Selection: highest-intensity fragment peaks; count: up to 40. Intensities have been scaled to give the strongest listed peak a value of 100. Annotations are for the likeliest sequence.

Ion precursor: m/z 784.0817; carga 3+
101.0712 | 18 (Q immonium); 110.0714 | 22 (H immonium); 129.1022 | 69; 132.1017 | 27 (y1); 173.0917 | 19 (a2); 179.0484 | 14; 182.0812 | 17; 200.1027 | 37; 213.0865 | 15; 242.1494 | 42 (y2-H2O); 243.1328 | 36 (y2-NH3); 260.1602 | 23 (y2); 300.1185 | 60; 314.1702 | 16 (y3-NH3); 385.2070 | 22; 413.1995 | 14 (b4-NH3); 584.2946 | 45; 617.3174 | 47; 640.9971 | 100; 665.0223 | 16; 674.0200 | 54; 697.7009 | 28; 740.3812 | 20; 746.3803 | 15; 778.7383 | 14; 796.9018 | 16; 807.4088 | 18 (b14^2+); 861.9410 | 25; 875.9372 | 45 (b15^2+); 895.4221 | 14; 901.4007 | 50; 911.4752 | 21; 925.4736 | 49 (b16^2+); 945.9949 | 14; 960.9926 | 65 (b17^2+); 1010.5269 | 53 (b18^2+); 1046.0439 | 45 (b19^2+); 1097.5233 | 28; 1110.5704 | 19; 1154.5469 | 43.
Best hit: AEKTAQLERSLQEEHVAVAQL
Probability correct: 0.90
Calculated monoisotopic mass: 2349.2288 Da
Precursor mass error: -2.4 ppm
Explained intensity: 38%
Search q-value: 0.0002
Protein's organism: Homo sapiens
Neutral mass: 2349.223 Da
Apparently also in the isolation window: SPDLGPVPHEGLGEY/2 at m/z 783.87, with 182.0812: y1, 300.1185: b3, 901.4007: y8, 1097.5233: y10, 1154.5469: y11

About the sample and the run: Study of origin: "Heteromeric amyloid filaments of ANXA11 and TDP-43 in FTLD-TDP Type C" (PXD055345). Biological source: Homo sapiens. The sample: material: prefrontal cortex, sarkosyl-insoluble filament extract; clinical group: FTLD-TDP type C; extract: sarkosyl-insoluble, chymotrypsin digest; fraction: 2. Enzyme: chymotrypsin. Setup: Q Exactive Plus, HCD.